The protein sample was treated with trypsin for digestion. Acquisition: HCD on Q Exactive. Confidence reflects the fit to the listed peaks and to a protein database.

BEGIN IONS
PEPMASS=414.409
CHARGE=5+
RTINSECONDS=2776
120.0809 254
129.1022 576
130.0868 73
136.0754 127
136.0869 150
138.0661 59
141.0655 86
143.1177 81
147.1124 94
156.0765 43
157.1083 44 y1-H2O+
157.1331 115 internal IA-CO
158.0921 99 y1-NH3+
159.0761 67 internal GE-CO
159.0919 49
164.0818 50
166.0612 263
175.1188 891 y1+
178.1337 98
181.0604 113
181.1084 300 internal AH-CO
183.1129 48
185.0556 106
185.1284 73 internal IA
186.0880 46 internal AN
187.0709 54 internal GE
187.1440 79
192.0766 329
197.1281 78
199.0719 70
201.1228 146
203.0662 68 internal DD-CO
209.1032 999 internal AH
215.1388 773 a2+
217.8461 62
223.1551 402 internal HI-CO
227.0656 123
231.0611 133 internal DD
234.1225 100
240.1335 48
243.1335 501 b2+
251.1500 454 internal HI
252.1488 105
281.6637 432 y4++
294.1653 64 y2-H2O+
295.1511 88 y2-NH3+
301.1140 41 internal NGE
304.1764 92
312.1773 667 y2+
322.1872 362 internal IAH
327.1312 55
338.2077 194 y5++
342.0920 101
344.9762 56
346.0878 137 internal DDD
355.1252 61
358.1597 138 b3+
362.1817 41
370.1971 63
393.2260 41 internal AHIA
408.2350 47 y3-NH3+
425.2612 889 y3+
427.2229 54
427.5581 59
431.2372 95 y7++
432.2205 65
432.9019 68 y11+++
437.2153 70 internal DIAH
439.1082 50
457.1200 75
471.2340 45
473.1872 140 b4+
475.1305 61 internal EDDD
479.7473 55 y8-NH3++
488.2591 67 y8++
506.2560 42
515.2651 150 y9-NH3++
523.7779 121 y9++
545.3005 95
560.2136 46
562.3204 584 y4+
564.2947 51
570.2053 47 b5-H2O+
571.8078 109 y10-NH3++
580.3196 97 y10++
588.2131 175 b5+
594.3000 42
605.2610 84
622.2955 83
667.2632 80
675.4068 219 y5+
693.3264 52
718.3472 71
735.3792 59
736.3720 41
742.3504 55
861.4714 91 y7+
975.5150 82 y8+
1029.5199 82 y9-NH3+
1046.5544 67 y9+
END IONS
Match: LEDDDIAHIANGELHIHR [very strong]
Mods: none
Molecular formula: C88H138N28O30
Theoretical neutral mass: 2067.0134 Da
Matched intensity: 68%
Measured neutral mass: 2067.009 Da
Peptide ends: one end was not made by the enzyme
Order taken from the database: L1-E2, I6-A7, G12-E13